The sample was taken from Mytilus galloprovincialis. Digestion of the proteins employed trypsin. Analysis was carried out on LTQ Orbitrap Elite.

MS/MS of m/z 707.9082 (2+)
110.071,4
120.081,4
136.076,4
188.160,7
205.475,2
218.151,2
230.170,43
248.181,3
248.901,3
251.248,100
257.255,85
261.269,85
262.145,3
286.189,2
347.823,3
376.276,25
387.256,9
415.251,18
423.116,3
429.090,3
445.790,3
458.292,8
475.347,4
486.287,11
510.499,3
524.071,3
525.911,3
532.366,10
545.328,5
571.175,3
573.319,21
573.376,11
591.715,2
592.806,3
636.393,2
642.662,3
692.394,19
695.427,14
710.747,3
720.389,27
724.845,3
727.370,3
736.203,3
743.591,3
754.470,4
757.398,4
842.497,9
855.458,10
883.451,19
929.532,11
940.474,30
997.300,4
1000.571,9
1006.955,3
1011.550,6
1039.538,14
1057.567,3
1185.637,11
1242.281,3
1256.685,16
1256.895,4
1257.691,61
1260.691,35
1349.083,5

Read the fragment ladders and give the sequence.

The 2+ precursor at m/z 707.9082 corresponds to a neutral mass of 1413.802 Da.

Here is the y series, read from the C-terminus and starting from water plus a proton (19.018):
y1 376.276: +357.258 = K(+229.16)
y2 475.347: +99.071 = V
y3 532.366: +57.019 = G
y4 695.427: +163.061 = Y
y5 842.497: +147.070 = F
y6 929.532: +87.035 = S
y7 1000.571: +71.039 = A
From the last y ion up to MH+: 414.24 = a gap, perhaps A + N, or G + Q, after taking off the terminal +229.16

b series | from N-terminus | start H+ (1.007):
b2 415.251: +414.244 = a gap, perhaps A + N, or G + Q, after taking off the terminal +229.16
b3 486.287: +71.036 = A
b4 573.319: +87.032 = S
b5 720.389: +147.070 = F
b6 883.451: +163.062 = Y
b7 940.474: +57.023 = G
b8 1039.538: +99.064 = V
Spacing between the final b ion and MH+ minus water: 357.26 = K(+229.16)

Result: [gap 414.244]ASFYGVK[TMT6plex], incomplete where a mass is shown.

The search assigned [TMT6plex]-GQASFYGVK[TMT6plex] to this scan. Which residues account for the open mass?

[TMT6plex]-GQ accounts for the 414.244 gap (calc. 414.243).
The peptide's calculated mass is 1413.802 Da.

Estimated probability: 99%
Annotated peaks: 120.081: imm(F), 136.076: imm(Y), 230.170: tag ion, 376.276: y1, 387.256: a2, 415.251: b2, 458.292: a3, 475.347: y2, 486.287: b3, 532.366: y3, 545.328: a4, 573.319: b4, 692.394: a5, 695.427: y4, 720.389: b5, 842.497: y5, 855.458: a6, 883.451: b6, 929.532: y6, 940.474: b7, 1000.571: y7, 1011.550: a8, 1039.538: b8